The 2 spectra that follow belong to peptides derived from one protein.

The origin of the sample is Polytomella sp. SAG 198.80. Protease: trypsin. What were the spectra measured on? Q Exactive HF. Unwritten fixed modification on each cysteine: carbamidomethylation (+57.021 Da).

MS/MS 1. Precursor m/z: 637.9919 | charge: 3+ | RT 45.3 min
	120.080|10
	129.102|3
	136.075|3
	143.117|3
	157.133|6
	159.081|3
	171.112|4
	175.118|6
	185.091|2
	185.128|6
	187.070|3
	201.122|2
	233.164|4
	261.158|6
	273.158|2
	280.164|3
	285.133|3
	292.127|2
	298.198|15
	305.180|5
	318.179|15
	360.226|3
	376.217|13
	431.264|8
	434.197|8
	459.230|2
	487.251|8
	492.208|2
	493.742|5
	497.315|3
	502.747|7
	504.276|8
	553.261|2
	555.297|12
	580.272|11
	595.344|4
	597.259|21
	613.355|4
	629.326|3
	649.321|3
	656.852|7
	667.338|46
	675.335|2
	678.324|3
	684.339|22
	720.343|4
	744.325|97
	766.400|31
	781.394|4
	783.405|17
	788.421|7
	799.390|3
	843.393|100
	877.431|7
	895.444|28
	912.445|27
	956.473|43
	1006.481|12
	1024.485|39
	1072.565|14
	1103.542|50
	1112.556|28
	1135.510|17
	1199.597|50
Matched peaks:
* 305.180 = y3 +GTK
* 376.217 = y4 +A
* 504.276 = y5 +Q
* 667.338 = y6 +Y
* 766.400 = y7 +V
* 895.444 = y8 +E
* 1024.485 = y9 +E
* 185.128 = b2 +AL
* 613.355 = b6
* 129.102 = y1-H2O
* 487.251 = y5-NH3
* 649.321 = y6-H2O
* 877.431 = y8-H2O
* 1006.481 = y9-H2O
* 912.445 = y16-NH3 2+
* 595.344 = b6-H2O
* 157.133 = a2
* 492.208 = int DTFQ
* 120.080 = immonium F
* 136.075 = immonium Y
Likeliest peptide: ALLVDTFQEEVYQAGTK - almost certain, 99%

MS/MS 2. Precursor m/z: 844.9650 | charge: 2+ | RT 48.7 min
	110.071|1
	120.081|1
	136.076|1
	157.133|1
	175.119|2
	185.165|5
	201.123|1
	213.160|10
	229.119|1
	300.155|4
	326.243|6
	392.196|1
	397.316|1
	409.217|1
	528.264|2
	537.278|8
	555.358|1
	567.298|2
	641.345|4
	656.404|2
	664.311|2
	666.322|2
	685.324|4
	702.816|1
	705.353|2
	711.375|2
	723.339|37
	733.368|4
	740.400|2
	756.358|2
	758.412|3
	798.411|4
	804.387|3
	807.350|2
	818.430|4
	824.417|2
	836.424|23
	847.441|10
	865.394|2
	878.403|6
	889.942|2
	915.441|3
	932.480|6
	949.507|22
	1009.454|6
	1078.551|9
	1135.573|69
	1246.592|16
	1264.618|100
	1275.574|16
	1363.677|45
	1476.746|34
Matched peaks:
* 175.119 = y1 +R
* 409.217 = y3 +FS
* 537.278 = y5 +GA
* 666.322 = y6 +E
* 723.339 = y7 +G
* 836.424 = y8 +L
* 949.507 = y9 +L
* 1078.551 = y10 +E
* 1135.573 = y11 +G
* 1264.618 = y12 +E
* 1363.677 = y13 +V
* 213.160 = b2 +LV
* 326.243 = b3 +L
* 392.196 = y3-NH3
* 932.480 = y9-NH3
* 1246.592 = y12-H2O
* 185.165 = a2
* 201.123 = int VE-CO
* 229.119 = int VE
* 300.155 = int GEL
* 120.081 = immonium F
Likeliest peptide: LVLVEGELLGEGAFSR - almost certain, 99%

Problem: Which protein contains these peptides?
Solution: cGMP-dependent protein kinase (PPAR00522_LOCUS3358, A0A7S0USJ8, Polytomella parva).

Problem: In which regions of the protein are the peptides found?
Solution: ALLVDTFQEEVYQAGTK (201-217), LVLVEGELLGEGAFSR (386-401).

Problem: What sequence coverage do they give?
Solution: 5% of the sequence (33 out of 732 residues).